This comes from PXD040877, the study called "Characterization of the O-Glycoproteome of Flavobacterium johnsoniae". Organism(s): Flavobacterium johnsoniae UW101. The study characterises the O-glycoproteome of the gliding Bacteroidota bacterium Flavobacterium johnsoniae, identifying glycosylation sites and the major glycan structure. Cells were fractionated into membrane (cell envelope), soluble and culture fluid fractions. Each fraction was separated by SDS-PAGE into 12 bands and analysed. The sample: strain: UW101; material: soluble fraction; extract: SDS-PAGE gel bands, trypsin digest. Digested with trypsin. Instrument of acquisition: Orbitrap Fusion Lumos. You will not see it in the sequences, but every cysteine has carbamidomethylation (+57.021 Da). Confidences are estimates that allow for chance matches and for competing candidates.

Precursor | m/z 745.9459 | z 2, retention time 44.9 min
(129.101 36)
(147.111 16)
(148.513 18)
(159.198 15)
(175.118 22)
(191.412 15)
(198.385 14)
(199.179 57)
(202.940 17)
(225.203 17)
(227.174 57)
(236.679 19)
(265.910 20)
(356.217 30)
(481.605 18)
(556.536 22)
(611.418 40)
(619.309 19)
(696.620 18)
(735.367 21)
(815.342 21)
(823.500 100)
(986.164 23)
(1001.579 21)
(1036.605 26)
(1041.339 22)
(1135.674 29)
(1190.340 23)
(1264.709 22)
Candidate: LIEVNVPDLLLPR (0.99)
Modified residues: none; Error: -6.4 ppm; Explained intensity: 49%; Neutral mass: 1489.877 Da; Order not shown by the fragments: N5-V6, P7-D8, L9-P12
Annotation: 175.118 [y1], 199.179 [a2], 227.174 [b2], 356.217 [b3], 611.418 [y5], 823.500 [y7], 1036.605 [y9], 1135.674 [y10], 1264.709 [y11]